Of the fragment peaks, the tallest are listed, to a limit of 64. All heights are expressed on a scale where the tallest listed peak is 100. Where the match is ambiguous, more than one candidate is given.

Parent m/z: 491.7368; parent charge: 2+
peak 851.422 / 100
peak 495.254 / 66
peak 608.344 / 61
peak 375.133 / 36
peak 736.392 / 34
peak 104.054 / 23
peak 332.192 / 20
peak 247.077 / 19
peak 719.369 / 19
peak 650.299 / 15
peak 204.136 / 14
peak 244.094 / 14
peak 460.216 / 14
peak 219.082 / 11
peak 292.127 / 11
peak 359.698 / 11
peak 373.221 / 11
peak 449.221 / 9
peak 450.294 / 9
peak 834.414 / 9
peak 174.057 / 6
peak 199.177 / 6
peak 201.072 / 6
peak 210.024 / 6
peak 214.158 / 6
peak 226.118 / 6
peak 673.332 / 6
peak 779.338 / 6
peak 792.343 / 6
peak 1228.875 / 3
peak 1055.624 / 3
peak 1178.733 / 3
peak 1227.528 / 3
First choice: MDQLYQGK
How sure: firm, 99%
PTMs: none
Calculated monoisotopic mass: 981.4590 Da
Precursor mass error: +0.1 ppm
Share of listed intensity explained: 76%
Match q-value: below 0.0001
Residues whose order the peaks leave open: G7-K8
What each peak is:
204.136  y2
332.192  y3
495.254  y4
608.344  y5
736.392  y6
851.422  y7
247.077  b2
375.133  b3
779.338  b6
719.369  y6-NH3
219.082  a2
244.094  int(DQ)
292.127  int(YQ)
104.054  imm M

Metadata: Organism of origin: Sus scrofa domesticus. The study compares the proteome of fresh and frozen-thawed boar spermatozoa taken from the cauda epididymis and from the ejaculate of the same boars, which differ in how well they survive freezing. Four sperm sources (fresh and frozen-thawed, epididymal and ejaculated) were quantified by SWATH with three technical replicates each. Peptides were produced with trypsin as the protease. Mass spectrometer used: TripleTOF 5600.